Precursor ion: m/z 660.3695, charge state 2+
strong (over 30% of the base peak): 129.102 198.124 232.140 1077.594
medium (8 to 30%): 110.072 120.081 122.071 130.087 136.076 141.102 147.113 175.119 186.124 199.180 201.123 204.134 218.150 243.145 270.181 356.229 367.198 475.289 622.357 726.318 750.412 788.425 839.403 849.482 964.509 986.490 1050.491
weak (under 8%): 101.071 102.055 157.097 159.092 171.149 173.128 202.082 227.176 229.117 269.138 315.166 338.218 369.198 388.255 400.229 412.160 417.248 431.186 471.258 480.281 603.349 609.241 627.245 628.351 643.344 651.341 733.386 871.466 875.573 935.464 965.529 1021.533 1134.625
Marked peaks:
101.07  imm. Q
120.08  imm. F
129.10  y1-H2O
130.09  y1-NH3
147.11  y1
201.12  y2-NH3
218.15  y2
243.15  b2
338.22  b3-H2O
356.23  b3
367.20  y7-NH3²⁺
388.26  y4
471.26  b4
475.29  y5
603.35  y11²⁺
622.36  y6
733.39  y7-NH3
750.41  y7
849.48  y8
964.51  y9
1077.59  y10
Best match: (cam)-GKLDVQFSGLAK
Assignment confidence: likely
Could also be: GK(cam)LDVQFSGLAK - long shot
The peaks do not settle the modification site.
Species: Mus musculus

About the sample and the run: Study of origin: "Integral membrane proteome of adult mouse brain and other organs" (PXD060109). The biological material was derived from Mus musculus. Conditions of this sample: genotype: wild type; material: bladder; extract: integral membrane fraction (carbonate-extracted); time: adult. Proteolysis: trypsin.